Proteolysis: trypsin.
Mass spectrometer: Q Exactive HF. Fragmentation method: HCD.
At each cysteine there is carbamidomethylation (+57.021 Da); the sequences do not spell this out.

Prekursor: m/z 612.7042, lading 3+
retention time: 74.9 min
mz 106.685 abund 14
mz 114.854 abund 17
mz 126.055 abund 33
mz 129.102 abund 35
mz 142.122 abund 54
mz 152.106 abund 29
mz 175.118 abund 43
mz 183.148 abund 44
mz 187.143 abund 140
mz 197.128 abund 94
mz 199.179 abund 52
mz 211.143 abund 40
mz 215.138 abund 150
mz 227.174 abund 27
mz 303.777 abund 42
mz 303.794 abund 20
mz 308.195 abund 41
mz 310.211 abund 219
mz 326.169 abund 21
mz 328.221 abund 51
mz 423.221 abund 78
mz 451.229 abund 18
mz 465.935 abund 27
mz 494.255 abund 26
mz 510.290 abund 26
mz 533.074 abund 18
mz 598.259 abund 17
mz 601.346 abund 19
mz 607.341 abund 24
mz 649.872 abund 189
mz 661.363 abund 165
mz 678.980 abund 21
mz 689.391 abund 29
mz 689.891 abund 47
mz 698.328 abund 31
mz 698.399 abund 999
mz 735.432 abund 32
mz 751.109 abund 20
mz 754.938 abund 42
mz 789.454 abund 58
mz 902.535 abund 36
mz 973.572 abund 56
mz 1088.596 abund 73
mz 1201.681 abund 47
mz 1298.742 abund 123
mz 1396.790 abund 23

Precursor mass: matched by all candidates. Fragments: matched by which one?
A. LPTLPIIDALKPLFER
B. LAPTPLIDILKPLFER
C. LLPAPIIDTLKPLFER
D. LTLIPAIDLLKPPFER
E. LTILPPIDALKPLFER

The answer is E, LTILPPIDALKPLFER.

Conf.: confident
Identified fragments: 175.118: y1, 183.148: LP-CO internal, 187.143: a2, 197.128: b2-H2O, 199.179: IL-CO internal, 211.143: LP internal, 215.138: b2, 227.174: IL internal, 308.195: LPP internal, 310.211: b3-H2O, 326.169: PID internal, 328.221: b3, 423.221: PPID internal, 451.229: y3, 494.255: PPIDA internal, 510.290: PIDAL internal, 601.346: y10++, 607.341: PPIDAL internal, 649.872: y11++, 661.363: y5, 689.391: y12-H2O++, 689.891: y12-NH3++, 698.399: y12++, 754.938: y13++, 789.454: y6, 902.535: y7, 973.572: y8, 1088.596: y9, 1201.681: y10, 1298.742: y11